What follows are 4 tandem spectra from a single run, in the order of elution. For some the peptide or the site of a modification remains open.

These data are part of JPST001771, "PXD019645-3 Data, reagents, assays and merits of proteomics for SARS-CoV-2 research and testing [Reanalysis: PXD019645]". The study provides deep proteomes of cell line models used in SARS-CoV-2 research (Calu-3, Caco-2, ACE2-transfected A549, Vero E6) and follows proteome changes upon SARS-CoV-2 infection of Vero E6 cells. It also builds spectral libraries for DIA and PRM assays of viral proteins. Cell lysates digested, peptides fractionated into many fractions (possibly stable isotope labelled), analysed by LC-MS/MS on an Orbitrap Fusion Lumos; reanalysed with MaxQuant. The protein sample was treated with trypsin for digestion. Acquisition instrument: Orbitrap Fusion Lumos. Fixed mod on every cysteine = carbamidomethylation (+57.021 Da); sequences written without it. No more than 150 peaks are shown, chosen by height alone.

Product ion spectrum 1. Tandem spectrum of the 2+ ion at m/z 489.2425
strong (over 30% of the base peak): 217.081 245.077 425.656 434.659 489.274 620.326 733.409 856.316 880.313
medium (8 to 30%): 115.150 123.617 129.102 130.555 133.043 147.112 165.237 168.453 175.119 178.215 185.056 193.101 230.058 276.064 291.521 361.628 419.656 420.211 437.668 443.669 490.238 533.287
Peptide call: DEISLDSAK [very likely, 95%]
Neutral mass: 976.470 Da
Ions assigned:
- y1+, 147.112
- y4+, 420.211
- y5+, 533.287
- y6+, 620.326
- y7+, 733.409
- b2+, 245.077
- y1-H2O+, 129.102
- a2+, 217.081

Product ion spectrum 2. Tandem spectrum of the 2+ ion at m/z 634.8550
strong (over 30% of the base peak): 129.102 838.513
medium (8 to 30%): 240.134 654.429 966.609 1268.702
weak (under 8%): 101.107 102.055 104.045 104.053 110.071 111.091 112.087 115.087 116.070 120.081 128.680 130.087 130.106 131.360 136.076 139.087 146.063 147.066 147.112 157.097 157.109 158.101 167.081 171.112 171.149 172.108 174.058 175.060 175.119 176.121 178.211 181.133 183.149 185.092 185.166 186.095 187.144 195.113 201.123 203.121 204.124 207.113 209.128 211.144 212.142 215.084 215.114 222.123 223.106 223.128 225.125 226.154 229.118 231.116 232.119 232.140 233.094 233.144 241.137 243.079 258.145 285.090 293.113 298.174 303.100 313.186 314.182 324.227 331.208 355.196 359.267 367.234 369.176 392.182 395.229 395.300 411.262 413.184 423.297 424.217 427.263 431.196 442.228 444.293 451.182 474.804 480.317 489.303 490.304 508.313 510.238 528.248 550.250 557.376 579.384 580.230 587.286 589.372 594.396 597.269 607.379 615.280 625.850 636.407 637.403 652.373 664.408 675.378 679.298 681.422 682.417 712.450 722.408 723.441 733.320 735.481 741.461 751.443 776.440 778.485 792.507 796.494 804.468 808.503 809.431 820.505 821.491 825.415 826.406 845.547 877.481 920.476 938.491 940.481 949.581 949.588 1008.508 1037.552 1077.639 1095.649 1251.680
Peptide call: unassigned
Neutral mass: 1267.695 Da

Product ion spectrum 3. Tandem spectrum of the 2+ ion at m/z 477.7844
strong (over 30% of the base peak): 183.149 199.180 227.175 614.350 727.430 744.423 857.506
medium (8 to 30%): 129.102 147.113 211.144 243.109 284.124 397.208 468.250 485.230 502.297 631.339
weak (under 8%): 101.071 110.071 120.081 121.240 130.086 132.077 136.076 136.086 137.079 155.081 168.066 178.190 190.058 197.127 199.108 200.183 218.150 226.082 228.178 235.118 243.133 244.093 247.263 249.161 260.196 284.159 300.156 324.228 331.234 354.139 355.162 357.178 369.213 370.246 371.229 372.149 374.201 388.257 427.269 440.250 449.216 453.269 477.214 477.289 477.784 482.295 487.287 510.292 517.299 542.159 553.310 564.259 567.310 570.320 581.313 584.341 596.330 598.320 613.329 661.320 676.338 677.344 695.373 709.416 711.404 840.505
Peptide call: LPEGNIAIK [toss-up, 50%] or other [toss-up, 50%]
Neutral mass: 953.554 Da
Ions assigned:
- y1+, 147.113
- y2+, 260.196
- y3+, 331.234
- y7+, 744.423
- b2+, 211.144
- b4+, 397.208
- b7+, 695.373
- y1-H2O+, 129.102
- y1-NH3+, 130.086
- a2+, 183.149
- a4+, 369.213
- precursor++, 477.784
- int PEG, 284.124

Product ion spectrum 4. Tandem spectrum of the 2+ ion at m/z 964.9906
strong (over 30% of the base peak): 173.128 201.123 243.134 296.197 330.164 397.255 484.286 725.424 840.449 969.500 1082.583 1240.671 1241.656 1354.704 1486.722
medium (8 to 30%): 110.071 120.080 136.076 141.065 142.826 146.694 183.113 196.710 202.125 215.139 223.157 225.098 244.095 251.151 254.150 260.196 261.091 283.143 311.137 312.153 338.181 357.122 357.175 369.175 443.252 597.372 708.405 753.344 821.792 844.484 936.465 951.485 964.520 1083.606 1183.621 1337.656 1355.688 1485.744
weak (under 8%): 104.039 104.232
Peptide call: no confident match
Neutral mass: 1927.967 Da